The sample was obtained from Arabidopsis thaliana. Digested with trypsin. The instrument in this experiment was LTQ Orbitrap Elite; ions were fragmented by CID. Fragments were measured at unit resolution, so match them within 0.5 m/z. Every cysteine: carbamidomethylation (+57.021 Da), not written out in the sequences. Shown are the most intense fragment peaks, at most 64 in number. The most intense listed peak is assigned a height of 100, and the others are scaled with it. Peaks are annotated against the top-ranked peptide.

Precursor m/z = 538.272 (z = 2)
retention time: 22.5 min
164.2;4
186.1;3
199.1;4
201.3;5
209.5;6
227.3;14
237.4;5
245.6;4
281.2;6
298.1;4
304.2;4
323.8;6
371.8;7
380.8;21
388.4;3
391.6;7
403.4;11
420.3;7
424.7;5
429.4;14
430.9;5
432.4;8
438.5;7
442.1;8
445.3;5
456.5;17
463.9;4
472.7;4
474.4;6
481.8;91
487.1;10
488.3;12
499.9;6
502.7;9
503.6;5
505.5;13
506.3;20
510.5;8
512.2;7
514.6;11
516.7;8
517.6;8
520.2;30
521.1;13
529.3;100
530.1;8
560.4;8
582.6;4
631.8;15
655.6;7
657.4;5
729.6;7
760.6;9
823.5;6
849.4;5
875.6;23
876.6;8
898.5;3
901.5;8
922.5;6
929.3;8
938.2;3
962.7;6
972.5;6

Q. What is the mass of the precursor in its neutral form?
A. Applying (m/z − 1.00728) × 2 yields 1074.529 Da.

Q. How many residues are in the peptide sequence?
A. Residues: 9.

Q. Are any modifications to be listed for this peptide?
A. No, nothing to report.

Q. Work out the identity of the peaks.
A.
- 304.2: y2 +ER
- 432.4: y3 +K
- 560.4: y4 +Q
- 760.6: y6 +EA
- 380.8: y6++
- 875.6: y7 +D
- 962.7: y8 +S
- 481.8: y8++
- 201.3: b2 +IS
- 445.3: b4 +DE
- 901.5: b8
- 429.4: y7-H2O++
- 529.3: parent-H2O++
- 876.6: y7 isotope

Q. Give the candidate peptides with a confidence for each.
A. ISDEAQKER
P(correct): 0.99
Alternative assignments: n/a

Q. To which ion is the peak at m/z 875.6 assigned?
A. What appears at m/z 875.6 is y7, namely the last 7 residues (DEAQKER), charge 1+.

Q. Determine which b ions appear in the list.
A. b2, b4 and b8.

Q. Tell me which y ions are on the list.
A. y2, y3, y4, y6, y7 and y8.

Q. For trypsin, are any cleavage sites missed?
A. 1 found, after K7.